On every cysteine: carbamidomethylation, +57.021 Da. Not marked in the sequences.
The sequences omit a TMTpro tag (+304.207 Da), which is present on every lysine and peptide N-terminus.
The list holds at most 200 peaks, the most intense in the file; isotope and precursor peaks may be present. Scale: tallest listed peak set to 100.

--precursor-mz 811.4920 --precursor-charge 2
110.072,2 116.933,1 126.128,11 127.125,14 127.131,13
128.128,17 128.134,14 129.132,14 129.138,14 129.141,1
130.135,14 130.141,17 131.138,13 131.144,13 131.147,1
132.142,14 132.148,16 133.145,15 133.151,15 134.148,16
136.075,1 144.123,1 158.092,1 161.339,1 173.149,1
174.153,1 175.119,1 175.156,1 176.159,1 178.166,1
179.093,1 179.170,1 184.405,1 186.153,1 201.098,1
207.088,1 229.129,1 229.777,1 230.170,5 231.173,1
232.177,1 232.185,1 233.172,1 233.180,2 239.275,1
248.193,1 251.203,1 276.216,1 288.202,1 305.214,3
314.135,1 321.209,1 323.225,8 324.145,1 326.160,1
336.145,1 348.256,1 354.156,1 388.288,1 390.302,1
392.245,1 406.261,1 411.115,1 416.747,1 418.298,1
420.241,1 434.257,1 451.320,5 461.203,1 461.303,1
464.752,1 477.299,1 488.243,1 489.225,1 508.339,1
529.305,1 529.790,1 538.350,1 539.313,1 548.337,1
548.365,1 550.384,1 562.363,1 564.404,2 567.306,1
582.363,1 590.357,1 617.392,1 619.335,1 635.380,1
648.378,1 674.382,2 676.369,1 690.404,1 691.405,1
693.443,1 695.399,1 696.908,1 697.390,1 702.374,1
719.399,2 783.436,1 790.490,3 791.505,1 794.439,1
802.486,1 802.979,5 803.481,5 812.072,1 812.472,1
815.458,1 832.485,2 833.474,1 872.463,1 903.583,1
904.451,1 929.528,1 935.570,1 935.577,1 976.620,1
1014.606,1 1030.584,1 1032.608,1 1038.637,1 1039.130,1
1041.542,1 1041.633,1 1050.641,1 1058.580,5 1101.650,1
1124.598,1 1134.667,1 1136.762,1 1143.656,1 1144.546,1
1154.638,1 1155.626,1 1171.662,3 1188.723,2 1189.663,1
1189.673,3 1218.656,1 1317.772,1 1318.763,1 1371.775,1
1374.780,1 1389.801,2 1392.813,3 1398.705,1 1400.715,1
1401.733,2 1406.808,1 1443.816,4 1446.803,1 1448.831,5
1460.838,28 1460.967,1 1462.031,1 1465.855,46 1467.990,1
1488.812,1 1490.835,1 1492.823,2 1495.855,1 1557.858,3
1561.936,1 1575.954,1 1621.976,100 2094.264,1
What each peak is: 451.320 y1 +K | 564.404 y2 +I | 693.443 y3 +E | 903.583 y5 +LP | 1188.723 y7 +RE | 434.257 b1 +E | 590.357 b2 +R | 719.399 b3 +E | 832.485 b4 +L | 416.747 b4 2+ | 1058.580 b6 +PE | 529.790 b6 2+ | 1171.662 b7 +I | 1014.606 y6-H2O | 702.374 b3-NH3 | 815.458 b4-NH3 | 1154.638 b7-NH3 | 406.261 a1 | 562.363 a2 | 691.405 a3 | 1030.584 a6 | 802.486 prec-H2O 2+ | 802.979 prec-NH3 2+ | 1621.976 prec | 305.214 whole tag | 126.128 reporter ion | 127.125 reporter ion | 127.131 reporter ion | 128.128 reporter ion | 128.134 reporter ion | 129.132 reporter ion | 129.138 reporter ion | 129.141 reporter ion | 130.135 reporter ion | 130.141 reporter ion | 131.138 reporter ion | 131.144 reporter ion | 131.147 reporter ion | 132.142 reporter ion | 132.148 reporter ion | 133.145 reporter ion | 133.151 reporter ion | 134.148 reporter ion | 803.481 prec-NH3 2+ M+1
Putative peptide: ERELPEIK - 90%
Calculated monoisotopic mass: 1620.9696 Da; Precursor mass error: -0.1 ppm; Share of listed intensity explained: 70%; Bonds covered: 7 of 7; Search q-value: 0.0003

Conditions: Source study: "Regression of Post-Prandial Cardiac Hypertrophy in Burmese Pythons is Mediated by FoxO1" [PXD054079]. Species sampled: Python bivittatus. Conditions of this sample: material: heart ventricle tissue; mixed: pooled feeding timepoints (TMT multiplex). Cleavage enzyme: trypsin. The data come from Q Exactive HF-X. Fragments with a clear isotope pattern were recalculated as singly charged ions.